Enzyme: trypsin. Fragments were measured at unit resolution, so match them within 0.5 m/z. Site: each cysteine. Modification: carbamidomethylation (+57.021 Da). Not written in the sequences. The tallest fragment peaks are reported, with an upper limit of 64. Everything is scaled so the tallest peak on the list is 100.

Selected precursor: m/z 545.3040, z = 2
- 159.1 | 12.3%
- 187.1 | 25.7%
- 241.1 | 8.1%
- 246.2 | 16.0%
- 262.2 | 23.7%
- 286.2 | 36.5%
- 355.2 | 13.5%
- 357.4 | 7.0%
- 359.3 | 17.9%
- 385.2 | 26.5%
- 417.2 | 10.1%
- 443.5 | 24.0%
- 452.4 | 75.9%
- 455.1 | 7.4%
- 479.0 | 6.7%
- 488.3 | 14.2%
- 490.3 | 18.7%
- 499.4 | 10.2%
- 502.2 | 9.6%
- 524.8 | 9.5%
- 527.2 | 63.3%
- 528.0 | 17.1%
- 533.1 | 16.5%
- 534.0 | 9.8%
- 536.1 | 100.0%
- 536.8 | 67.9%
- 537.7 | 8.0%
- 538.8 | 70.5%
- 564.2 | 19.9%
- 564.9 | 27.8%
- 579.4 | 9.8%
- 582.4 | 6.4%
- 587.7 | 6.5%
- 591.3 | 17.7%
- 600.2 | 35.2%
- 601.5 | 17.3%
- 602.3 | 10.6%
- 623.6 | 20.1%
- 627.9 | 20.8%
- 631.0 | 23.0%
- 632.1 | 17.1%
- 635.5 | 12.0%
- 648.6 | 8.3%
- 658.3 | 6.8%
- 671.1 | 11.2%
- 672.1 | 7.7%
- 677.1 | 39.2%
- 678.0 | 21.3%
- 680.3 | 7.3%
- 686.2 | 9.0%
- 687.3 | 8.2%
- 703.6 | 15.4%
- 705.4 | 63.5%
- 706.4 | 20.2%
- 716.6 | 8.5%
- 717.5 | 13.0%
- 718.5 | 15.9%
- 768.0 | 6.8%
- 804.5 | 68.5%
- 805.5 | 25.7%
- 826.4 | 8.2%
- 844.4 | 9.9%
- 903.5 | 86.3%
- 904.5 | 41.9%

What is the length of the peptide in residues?
Peptide length = 10 residues.

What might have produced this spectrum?
SVVVNTMLAR
Confidence: 0.99
Other contenders: nothing close

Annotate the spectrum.
246.2: y(2), 359.3: y(3), 490.3: y(4), 591.3: y(5), 705.4: y(6), 804.5: y(7), 903.5: y(8), 452.4: y(8)^2, 187.1: b(2), 286.2: b(3), 385.2: b(4), 499.4: b(5), 600.2: b(6), 844.4: b(8), 582.4: b(6)-H2O, 826.4: b(8)-H2O, 159.1: a(2), 357.4: a(4), 536.1: precursor-H2O^2, 706.4: y(6) iso1, 805.5: y(7) iso1, 904.5: y(8) iso1